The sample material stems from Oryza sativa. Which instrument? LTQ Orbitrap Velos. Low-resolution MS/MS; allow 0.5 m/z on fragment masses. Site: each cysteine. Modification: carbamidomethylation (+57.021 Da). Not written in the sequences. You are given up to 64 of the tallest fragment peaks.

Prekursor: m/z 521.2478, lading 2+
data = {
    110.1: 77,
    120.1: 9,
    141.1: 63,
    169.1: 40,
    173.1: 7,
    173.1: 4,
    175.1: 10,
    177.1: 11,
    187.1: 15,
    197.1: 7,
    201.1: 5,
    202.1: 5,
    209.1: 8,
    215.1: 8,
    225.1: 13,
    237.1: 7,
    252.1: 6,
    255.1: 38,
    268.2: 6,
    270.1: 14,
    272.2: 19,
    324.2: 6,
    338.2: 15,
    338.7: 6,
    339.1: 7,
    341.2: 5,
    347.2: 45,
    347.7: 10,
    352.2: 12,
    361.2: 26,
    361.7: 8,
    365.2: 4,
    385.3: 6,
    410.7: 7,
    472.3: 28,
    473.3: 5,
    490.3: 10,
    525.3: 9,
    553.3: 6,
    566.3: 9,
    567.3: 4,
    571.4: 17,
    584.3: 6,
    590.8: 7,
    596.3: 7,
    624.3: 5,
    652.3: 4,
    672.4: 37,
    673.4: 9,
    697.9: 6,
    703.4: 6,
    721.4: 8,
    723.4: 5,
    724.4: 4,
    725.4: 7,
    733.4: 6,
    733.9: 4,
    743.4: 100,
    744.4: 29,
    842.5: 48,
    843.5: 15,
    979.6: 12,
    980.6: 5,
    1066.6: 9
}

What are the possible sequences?
T[Phospho]M[Oxidation]VAASIPR (fairly high, 90%) or TVM[Oxidation]AAS[Phospho]IPR (very low, 5%)

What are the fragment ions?
y1 175.1; y2-NH3 255.1; y2 272.2; y3 385.3; y4 or b5-H3PO4 472.3; y5-H2O 525.3; y6-H2O 596.3; b7-H3PO4 672.4; b7-H3PO4 iso1 673.4